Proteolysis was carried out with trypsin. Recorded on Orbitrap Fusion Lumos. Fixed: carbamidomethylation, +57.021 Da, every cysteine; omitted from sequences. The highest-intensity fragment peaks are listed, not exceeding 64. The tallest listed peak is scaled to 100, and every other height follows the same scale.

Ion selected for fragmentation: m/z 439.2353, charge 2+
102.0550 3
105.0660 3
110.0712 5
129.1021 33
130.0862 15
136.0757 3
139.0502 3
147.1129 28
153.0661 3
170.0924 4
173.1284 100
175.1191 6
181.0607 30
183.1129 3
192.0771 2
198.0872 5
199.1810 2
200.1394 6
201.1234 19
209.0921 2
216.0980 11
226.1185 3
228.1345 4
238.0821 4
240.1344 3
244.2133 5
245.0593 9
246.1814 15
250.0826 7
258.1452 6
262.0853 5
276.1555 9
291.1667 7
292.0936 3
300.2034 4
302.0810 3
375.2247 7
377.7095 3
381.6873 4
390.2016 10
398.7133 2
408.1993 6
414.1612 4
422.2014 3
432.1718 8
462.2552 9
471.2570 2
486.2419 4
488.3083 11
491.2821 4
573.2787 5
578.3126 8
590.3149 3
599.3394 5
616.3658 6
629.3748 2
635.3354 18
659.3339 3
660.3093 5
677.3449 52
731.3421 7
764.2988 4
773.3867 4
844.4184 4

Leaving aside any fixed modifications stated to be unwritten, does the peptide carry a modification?
No, nothing to report.

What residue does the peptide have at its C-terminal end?
That is lysine (K).

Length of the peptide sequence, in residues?
The peptide is 8 residues long.

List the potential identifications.
SLSQTDVK - high, 99%

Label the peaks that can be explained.
147.1129 [y1], 246.1814 [y2], 462.2552 [y4], 590.3149 [y5], 677.3449 [y6], 201.1234 [b2], 129.1021 [y1-H2O], 130.0862 [y1-NH3], 659.3339 [y6-H2O], 183.1129 [b2-H2O], 173.1284 [a2], 198.0872 [SQ-H2O internal], 216.0980 [SQ internal], 432.1718 [SQTD internal]
Looks chimeric with: NM(ox)QLVEK (2+, m/z 439.23): 262.0853 [b2], 276.1555 [y2], 375.2247 [y3], 488.3083 [y4], 616.3658 [y5], 731.3421 [b6]